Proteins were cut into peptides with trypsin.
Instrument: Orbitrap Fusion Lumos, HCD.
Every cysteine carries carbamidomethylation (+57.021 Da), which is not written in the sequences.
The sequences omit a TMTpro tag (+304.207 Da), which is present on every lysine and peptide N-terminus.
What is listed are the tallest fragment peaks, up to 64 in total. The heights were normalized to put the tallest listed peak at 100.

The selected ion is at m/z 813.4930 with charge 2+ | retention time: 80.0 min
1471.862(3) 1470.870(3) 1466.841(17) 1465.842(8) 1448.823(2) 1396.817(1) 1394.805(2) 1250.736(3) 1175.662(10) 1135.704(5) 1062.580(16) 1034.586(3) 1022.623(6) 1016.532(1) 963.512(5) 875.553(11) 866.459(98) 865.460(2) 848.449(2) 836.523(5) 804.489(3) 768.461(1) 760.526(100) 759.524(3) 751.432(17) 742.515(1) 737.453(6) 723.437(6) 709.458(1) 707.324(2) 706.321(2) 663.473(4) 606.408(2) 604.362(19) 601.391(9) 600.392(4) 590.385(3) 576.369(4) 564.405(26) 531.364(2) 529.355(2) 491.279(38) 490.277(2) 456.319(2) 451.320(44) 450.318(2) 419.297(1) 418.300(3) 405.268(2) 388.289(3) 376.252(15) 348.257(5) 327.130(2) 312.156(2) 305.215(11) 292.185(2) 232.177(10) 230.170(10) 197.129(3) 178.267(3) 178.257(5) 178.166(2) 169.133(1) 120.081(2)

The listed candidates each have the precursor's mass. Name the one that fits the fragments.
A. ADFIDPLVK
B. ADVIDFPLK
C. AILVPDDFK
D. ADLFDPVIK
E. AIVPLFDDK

Result: D, ADLFDPVIK.

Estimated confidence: near certain, 99%
Ions assigned:
120.081 → immonium F
169.133 → int PV-CO
197.129 → int PV
305.215 → tag ion
312.156 → int DPV
348.257 → a(1)
376.252 → b(1)
451.320 → y(1)
491.279 → b(2)
564.405 → y(2)
576.369 → a(3)
604.362 → b(3)
663.473 → y(3)
723.437 → a(4)
742.515 → y(4)-H2O
751.432 → b(4)
760.526 → y(4)
804.489 → precursor-H2O²⁺
848.449 → b(5)-H2O
866.459 → b(5)
875.553 → y(5)
963.512 → b(6)
1022.623 → y(6)
1034.586 → a(7)
1062.580 → b(7)
1135.704 → y(7)
1175.662 → b(8)
1250.736 → y(8)